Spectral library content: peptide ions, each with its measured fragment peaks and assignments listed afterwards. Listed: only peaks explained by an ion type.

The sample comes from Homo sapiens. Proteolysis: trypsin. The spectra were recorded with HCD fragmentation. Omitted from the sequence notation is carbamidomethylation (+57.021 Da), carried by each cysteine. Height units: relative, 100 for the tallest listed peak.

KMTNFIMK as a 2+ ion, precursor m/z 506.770
```
129.103 <100> = y1-18
884.439 <46> = y7
753.398 <39> = y6
147.113 <34> = y1
278.153 <21> = y2
130.087 <20> = y1-17
735.397 <10> = b6
866.430 <9> = b7
120.081 <9> = immonium F
498.260 <8> = parent-17^2+
494.209 <8> = internal MTNF
260.144 <8> = b2
605.279 <7> = b5-17
622.312 <7> = b5
476.253 <7> = internal TNFI
243.116 <6> = b2-17
652.359 <4> = y5
```
Match probability: 0.99

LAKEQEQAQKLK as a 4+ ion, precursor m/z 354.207
```
129.102 <100> = y1-18
434.245 <39> = y11^3+
587.386 <23> = y5
551.297 <18> = y9^2+
147.113 <18> = y1
542.293 <15> = y9-18^2+
101.071 <14> = immonium Q
200.139 <11> = internal AK
410.566 <11> = y10^3+
130.086 <11> = y1-17
102.055 <11> = immonium E
516.350 <10> = y4
240.097 <10> = internal EQ-18
260.196 <10> = y2
388.291 <10> = y3
615.345 <8> = y10^2+
157.133 <7> = a2
258.108 <6> = internal EQ
499.321 <6> = y4-17
478.264 <5> = y8-17^2+
698.420 <5> = y6-17
715.444 <5> = y6
844.487 <4> = y7
349.712 <4> = y6-17^2+
311.171 <4> = internal AKE-18
498.339 <4> = y4-18
329.181 <4> = internal AKE
457.240 <4> = internal AKEQ
```
Match probability: 0.99